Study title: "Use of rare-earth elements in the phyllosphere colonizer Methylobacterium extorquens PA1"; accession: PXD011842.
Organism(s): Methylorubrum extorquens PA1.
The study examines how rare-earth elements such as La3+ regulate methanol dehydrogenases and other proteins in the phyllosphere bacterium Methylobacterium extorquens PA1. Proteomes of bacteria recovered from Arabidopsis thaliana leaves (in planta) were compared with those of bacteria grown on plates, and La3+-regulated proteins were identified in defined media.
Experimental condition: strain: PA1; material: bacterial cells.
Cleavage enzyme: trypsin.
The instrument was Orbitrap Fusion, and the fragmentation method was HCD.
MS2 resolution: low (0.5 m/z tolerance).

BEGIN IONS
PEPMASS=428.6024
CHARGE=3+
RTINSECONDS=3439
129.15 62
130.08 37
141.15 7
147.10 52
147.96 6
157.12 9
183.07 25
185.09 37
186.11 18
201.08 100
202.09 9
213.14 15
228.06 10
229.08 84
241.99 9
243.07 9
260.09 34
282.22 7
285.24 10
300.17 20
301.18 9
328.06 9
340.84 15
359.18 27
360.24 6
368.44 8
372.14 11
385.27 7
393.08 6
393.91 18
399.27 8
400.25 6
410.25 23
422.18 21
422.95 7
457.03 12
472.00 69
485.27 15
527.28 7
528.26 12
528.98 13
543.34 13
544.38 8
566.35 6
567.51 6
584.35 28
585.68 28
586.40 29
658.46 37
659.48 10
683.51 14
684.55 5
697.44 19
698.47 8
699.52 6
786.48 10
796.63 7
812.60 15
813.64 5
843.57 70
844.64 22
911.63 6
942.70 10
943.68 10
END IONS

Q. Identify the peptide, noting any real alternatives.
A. IDLVGKDAIVLK, 99%

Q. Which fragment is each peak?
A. y1-H2O (129.15) | y1 (147.10) | a2 (201.08) | b2 (229.08) | y2-NH3 (243.07) | y2 (260.09) | y3 (359.18) | y3 M+1 (360.24) | y7^2+ (393.91) | y8^2+ (422.18) | y9^2+ (472.00) | y10^2+ (528.26) | y5 (543.34) | y6 (658.46) | y6 M+1 (659.48) | y7 (786.48) | b8 (812.60) | b8 M+1 (813.64) | y8 (843.57) | y8 M+1 (844.64) | y9 (942.70)

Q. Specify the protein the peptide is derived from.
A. Cobaltochelatase subunit CobS (cobS, A0A1S1NV46), residues 103 to 114.